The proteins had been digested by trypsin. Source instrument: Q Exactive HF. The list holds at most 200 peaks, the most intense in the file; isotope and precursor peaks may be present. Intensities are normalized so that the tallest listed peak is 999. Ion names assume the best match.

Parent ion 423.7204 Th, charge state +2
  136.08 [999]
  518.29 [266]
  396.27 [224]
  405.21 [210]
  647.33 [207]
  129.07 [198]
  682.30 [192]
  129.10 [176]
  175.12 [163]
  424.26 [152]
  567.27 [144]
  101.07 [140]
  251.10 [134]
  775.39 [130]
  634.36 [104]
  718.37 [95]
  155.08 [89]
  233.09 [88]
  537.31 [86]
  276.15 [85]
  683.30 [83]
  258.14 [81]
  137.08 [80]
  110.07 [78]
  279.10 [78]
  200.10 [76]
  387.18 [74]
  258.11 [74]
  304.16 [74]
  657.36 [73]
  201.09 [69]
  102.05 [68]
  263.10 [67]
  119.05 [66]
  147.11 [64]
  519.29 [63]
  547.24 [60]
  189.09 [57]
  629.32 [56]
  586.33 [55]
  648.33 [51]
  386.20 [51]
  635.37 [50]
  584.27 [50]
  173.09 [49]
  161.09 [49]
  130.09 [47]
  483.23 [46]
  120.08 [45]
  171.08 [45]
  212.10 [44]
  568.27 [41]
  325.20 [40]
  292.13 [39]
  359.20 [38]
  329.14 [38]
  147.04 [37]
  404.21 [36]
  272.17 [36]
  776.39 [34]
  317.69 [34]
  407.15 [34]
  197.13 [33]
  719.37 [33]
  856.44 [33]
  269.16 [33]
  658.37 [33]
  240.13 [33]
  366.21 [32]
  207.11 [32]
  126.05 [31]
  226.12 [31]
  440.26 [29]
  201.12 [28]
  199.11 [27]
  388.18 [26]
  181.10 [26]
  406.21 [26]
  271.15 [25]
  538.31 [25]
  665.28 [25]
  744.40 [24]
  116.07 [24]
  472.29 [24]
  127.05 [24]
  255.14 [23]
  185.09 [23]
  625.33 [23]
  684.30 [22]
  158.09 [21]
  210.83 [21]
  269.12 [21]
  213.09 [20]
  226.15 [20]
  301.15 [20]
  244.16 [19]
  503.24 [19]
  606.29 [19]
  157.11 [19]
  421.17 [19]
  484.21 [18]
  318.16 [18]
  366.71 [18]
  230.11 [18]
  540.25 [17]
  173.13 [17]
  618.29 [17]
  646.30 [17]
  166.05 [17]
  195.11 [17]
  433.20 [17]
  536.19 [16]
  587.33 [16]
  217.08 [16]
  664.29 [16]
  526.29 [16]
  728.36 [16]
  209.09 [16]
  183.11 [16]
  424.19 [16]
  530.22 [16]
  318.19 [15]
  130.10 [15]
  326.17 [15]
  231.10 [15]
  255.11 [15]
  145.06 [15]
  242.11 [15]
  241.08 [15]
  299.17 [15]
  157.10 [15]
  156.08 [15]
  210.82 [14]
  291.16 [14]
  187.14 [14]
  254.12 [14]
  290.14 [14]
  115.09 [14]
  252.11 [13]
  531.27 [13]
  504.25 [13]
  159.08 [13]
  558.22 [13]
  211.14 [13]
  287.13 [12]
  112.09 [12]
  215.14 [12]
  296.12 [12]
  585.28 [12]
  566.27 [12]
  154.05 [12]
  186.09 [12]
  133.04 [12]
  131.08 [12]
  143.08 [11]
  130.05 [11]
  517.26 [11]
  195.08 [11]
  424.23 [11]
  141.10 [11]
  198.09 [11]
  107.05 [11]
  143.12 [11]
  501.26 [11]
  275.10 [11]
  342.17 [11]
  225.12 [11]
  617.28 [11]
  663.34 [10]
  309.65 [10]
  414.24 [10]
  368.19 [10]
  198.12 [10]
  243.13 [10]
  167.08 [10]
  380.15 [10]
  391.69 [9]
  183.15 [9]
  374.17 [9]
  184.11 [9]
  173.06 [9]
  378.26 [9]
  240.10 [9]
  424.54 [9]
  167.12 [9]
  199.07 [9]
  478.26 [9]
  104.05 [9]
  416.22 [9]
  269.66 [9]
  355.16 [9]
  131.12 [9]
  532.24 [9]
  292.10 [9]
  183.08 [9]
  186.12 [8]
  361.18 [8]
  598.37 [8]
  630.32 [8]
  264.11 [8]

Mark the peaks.
175.12,y(1)
304.16,y(2)
405.21,y(3)
518.29,y(4)
647.33,y(5)
718.37,y(6)
775.39,y(7)
129.07,b(2)
200.10,b(3)
329.14,b(4)
157.11,y(1)-H2O
158.09,y(1)-NH3
287.13,y(2)-NH3
501.26,y(4)-NH3
629.32,y(5)-H2O
101.07,a(2)
301.15,a(4)
240.10,internal GAE-H2O
258.11,internal GAE
102.05,immonium E
112.09,immonium R-NH3
406.21,y(3) isotope
519.29,y(4) isotope
630.32,y(5)-H2O isotope
648.33,y(5) isotope
719.37,y(6) isotope
776.39,y(7) isotope

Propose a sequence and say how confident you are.
  AGAEITER [99%]

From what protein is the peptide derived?
Uncharacterized protein LOC116298688 (LOC116298688, A0A6P8I579, Actinia tenebrosa), residues 175 to 182.

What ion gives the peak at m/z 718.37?
The m/z 718.37 peak is y(6), meaning the last 6 residues (AEITER), charge 1+.

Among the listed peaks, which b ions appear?
b2, b3 and b4.

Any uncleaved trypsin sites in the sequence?
No site was missed.